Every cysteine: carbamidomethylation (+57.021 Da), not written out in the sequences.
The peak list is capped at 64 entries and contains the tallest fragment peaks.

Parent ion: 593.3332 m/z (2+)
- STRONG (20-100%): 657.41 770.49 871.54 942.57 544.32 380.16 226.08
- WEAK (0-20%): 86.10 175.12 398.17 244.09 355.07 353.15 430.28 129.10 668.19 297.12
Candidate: ENATIINAALR, almost certain, 99%
Modified residues: none; Precursor error: +0.4 ppm; Matched intensity: 84%; Bonds covered: 7 of 10; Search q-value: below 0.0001; Measured neutral mass: 1184.652 Da; Order not shown by the fragments: E1-N2, A8-L10
Fragment annotation: [(657.41, "y6"), (770.49, "y7"), (871.54, "y8"), (942.57, "y9"), (544.32, "y5"), (226.08, "b2-H2O"), (86.10, "imm(L/I)"), (175.12, "y1"), (398.17, "b4-H2O"), (244.09, "b2"), (430.28, "y4"), (297.12, "b3-H2O")]

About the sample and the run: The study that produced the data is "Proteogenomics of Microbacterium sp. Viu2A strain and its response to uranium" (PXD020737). The sample material stems from Microbacterium sp. Protein cleavage by trypsin. MS instrument: Q Exactive HF.